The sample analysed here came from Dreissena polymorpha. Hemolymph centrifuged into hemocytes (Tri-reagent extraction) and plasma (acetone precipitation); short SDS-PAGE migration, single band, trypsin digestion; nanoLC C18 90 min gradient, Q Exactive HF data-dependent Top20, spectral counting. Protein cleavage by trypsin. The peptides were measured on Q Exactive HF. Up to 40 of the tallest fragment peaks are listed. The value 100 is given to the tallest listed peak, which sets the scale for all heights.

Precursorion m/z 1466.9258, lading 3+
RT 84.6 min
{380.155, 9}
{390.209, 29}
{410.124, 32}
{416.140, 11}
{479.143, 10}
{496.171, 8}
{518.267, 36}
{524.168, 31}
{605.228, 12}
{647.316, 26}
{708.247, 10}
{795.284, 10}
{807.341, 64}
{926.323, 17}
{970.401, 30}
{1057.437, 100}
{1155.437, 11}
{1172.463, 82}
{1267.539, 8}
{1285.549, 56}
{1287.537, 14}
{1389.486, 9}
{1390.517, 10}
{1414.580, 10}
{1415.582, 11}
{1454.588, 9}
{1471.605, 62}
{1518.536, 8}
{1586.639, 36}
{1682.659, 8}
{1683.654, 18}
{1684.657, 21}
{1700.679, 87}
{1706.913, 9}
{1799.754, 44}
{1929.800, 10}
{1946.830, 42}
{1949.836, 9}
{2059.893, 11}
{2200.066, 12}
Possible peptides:
1. M[+15.9949]MMNPSSMSDNFESGTSDTSWLFVNDGELDSYC[+57.0215]EQNTR, toss-up, 40%
2. MMM[+15.9949]NPSSMSDNFESGTSDTSWLFVNDGELDSYC[+57.0215]EQNTR, long shot, 35%
3. MM[+15.9949]MNPSSMSDNFESGTSDTSWLFVNDGELDSYC[+57.0215]EQNTR, long shot, 25%
Taxon: Dreissena polymorpha
Neutral mass: 4397.756 Da
Fragment annotation (first sequence): 390.209 [y3], 410.124 [b3], 416.140 [int(NDGE)], 496.171 [a4], 518.267 [y4], 524.168 [b4], 605.228 [int(PSSMSD)], 647.316 [y5], 708.247 [b6], 795.284 [b7], 807.341 [y6], 926.323 [b8], 970.401 [y7], 1057.437 [y8], 1155.437 [y9-NH3], 1172.463 [y9], 1267.539 [y10-H2O], 1285.549 [y10], 1389.486 [b12], 1414.580 [y11], 1415.582 [y11 M+1], 1454.588 [y12-NH3], 1471.605 [y12], 1518.536 [b13], 1586.639 [y13], 1682.659 [y14-H2O], 1683.654 [y14-NH3], 1684.657 [y14-NH3 M+1], 1700.679 [y14], 1799.754 [y15], 1929.800 [y16-NH3], 1946.830 [y16], 2059.893 [y17]